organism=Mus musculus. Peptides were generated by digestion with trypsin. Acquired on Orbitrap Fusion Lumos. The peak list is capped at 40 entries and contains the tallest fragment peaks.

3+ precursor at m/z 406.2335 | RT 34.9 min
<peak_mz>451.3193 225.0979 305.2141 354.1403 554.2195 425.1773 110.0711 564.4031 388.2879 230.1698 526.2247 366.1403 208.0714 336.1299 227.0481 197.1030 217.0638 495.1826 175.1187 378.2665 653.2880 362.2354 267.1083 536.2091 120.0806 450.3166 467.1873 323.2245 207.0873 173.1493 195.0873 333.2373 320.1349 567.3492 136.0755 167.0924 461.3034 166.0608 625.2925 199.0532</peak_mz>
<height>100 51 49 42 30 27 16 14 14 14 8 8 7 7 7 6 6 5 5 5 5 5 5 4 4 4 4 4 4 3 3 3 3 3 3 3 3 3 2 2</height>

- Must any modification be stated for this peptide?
  Yes (a TMTpro tag on K8).

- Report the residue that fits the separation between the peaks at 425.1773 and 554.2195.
  Spacing 129.0422 -> glutamate (E), residue mass 129.0426.

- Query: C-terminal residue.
  Lysine, written K.

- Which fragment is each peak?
  110.07  imm. H
197.10  a2
207.09  b2-H2O
225.10  b2
267.11  internal HE
305.21  cleaved tag
336.13  b3-H2O
354.14  b3
425.18  b4
451.32  y1
467.19  internal HEAE
526.22  a5
536.21  b5-H2O
554.22  b5
564.40  y2
625.29  a6
653.29  b6

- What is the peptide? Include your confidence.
  SHEAEVLK(tmtpro) (0.99)

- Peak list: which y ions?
  y1 and y2.